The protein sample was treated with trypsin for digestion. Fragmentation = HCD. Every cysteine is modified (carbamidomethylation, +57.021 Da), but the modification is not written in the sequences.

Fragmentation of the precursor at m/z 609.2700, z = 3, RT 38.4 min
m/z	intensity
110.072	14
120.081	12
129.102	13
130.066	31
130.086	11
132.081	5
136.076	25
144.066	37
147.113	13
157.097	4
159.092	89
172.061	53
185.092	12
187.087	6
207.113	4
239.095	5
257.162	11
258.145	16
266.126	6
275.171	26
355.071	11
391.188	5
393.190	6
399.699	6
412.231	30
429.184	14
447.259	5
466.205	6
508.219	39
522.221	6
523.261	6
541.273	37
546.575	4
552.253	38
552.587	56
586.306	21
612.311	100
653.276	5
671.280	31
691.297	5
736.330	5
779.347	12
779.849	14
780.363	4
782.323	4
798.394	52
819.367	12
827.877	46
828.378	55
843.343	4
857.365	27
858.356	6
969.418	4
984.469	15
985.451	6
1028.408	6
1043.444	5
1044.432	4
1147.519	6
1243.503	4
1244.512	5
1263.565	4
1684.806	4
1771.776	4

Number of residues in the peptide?
Residues: 14.

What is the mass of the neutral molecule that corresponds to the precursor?
It is 1824.788 Da, since (m/z − 1.00728) × 3 gives that value.

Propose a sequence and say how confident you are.
(+42.01)-EPSAHDYWWAEHQK [99%]

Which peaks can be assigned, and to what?
110.07: immonium H | 129.10: y1-H2O | 130.09: y1-NH3 | 136.08: immonium Y | 144.07: a1 | 147.11: y1 | 157.10: internal PS-CO | 159.09: immonium W | 172.06: b1 | 185.09: internal PS | 257.16: y2-H2O | 258.15: y2-NH3 | 266.13: internal HQ | 275.17: y2 | 391.19: y6-NH3++ | 393.19: internal PSAH | 399.70: y6++ | 412.23: y3 | 466.21: internal AEHQ | 508.22: internal PSAHD | 523.26: y4-H2O | 541.27: y4 | 552.25: y13+++ | 552.59: y13+++ iso1 | 612.31: y5 | 671.28: internal PSAHDY | 779.35: y12++ | 779.85: y12++ iso1 | 798.39: y6 | 819.37: y13-NH3++ | 827.88: y13++ | 828.38: y13++ iso1 | 984.47: y7 | 1028.41: b8